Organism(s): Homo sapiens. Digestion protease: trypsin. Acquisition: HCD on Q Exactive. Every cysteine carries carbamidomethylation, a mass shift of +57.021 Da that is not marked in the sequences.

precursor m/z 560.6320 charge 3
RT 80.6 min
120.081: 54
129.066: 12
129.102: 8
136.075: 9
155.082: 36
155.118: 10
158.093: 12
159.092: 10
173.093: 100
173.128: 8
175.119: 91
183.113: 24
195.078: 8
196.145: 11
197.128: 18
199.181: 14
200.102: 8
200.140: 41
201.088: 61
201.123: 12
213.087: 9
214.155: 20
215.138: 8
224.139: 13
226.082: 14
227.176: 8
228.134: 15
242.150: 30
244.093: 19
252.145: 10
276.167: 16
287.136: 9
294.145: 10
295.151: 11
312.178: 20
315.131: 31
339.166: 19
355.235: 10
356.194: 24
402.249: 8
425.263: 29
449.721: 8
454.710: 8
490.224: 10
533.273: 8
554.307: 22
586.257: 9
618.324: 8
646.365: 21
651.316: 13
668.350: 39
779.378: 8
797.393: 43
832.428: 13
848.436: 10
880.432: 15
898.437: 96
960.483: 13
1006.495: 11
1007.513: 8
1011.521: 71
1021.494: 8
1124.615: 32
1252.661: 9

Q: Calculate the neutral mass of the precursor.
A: 1678.874 Da [(m/z − 1.00728) × 3].

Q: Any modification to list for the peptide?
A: Modifications to report: none.

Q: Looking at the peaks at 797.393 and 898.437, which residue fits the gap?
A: The interval measures 101.044 and matches threonine (T), residue mass 101.048.

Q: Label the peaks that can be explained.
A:
158.093	y1-NH3
173.093	a2
175.119	y1
197.128	internal LT-H2O
199.181	internal LL-CO
200.140	internal NL-CO
201.088	b2
214.155	internal LQ-CO
215.138	internal LT
226.082	internal EN-H2O
227.176	internal LL
228.134	internal NL
242.150	internal LQ
244.093	internal EN
287.136	a3
295.151	y2-NH3
312.178	y2
315.131	b3
355.235	internal LQL
356.194	internal NLQ
425.263	y3
449.721	y7++
554.307	y4
618.324	y10-NH3++
651.316	y5-NH3
668.350	y5
779.378	y6-H2O
797.393	y6
880.432	y7-H2O
898.437	y7
1011.521	y8
1124.615	y9
1252.661	y10

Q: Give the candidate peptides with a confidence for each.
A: {"AENLQLLTENELHR": "near certain, 99%"}

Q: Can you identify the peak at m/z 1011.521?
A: Peak at m/z 1011.521, assigned y8: the last 8 residues (LTENELHR), charge 1+.